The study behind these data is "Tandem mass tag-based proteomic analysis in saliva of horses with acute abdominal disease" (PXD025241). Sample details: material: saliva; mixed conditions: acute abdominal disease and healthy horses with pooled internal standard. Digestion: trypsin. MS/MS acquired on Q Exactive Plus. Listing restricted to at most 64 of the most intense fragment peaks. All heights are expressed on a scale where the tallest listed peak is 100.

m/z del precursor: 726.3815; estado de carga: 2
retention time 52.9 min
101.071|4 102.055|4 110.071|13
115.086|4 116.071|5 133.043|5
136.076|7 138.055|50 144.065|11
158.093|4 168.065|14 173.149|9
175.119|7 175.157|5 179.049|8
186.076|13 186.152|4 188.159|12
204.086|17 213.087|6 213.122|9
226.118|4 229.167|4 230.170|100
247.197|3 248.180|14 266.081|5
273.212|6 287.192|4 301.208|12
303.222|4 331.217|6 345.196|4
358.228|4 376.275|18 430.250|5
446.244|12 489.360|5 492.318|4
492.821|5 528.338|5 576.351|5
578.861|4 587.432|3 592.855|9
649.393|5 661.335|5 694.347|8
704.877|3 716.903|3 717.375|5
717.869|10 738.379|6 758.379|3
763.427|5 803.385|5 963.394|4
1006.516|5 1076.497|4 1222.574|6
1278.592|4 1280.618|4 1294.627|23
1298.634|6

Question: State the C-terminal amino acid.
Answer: K, lysine.

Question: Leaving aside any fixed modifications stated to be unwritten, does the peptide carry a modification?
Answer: Yes. Present: a TMT 6/10/11-plex tag on the N-terminus, carbamidomethylation on C6 and a TMT 6/10/11-plex tag on K8.

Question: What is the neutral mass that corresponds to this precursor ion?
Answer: Computed: 1450.748 Da. Method: (m/z − 1.00728) × 2.

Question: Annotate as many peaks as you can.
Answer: y1 376.275, y2 489.360, y3 649.393, y4 763.427, y6 1006.516, b1 331.217, b2 446.244, b5 803.385, b6 963.394, b7 1076.497, a1 303.222, parent-H2O 2+ 717.375, parent-NH3 2+ 717.869, imm E 102.055, imm C(cam) 133.043, intact tag 230.170

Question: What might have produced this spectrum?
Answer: {"(+229.16)-TDNENC(+57.02)LK(+229.16)": "very strong, 99%"}

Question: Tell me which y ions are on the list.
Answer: y1, y2, y3, y4 and y6.